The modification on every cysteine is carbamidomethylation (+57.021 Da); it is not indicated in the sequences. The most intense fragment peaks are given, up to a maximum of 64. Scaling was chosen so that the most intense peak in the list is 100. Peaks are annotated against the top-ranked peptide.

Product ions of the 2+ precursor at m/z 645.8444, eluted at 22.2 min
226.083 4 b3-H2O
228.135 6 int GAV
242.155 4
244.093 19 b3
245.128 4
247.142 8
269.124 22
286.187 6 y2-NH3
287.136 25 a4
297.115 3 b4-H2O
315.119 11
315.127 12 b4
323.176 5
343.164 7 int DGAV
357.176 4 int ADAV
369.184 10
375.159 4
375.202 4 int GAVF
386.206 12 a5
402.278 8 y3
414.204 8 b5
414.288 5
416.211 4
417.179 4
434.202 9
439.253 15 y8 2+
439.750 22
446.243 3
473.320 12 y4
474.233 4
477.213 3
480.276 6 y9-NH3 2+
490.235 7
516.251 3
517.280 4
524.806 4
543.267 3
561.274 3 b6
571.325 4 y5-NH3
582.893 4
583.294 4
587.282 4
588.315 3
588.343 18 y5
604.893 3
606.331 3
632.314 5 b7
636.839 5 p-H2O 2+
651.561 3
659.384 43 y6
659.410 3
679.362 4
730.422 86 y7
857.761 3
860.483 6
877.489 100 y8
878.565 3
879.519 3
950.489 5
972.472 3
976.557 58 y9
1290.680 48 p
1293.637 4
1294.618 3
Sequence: ADGAVFAADAVKR (prob. 0.99)
Molecular formula: C56H91N17O18
Monoisotopic mass: 1289.6728 Da
Mass error: +1.1 ppm
Organism: Brucella abortus
Neutral mass: 1289.674 Da

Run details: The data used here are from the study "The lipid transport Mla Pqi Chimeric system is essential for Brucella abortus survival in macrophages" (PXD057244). Origin (species): Brucella abortus. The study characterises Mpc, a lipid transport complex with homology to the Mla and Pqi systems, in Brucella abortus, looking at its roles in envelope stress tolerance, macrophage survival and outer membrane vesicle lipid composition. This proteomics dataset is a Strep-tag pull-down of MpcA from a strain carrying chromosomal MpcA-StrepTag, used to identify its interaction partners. Experimental condition: material: cell lysate; extract: Strep-tag affinity pull-down of MpcA (MagStrep XT beads). Digestion of the proteins employed trypsin. Spectrometer: timsTOF Pro.